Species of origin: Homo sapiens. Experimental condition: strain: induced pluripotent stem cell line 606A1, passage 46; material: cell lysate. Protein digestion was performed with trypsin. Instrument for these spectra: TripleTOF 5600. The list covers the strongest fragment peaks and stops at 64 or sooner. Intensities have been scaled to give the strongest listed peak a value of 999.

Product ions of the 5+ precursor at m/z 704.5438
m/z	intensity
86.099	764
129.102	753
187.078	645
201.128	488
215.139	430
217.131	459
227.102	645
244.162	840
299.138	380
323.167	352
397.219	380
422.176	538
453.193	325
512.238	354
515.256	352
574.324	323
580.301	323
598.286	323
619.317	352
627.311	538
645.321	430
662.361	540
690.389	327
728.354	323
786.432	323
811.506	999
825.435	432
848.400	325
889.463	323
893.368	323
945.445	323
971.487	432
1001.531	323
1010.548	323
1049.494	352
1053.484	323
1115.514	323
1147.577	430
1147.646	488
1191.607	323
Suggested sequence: RIEVEQALAHPYLEQYYDPSDEPIAEAPFK
Probability: 60%
Other contenders: none found
Marked peaks: 86.099 is imm L/I, 129.102 is y1-H2O, 323.167 is y6-NH3^2+, 574.324 is b10^2+, 645.321 is y6-NH3, 662.361 is y6, 825.435 is b14^2+, 889.463 is b15^2+, 1001.531 is y9, 1010.548 is b9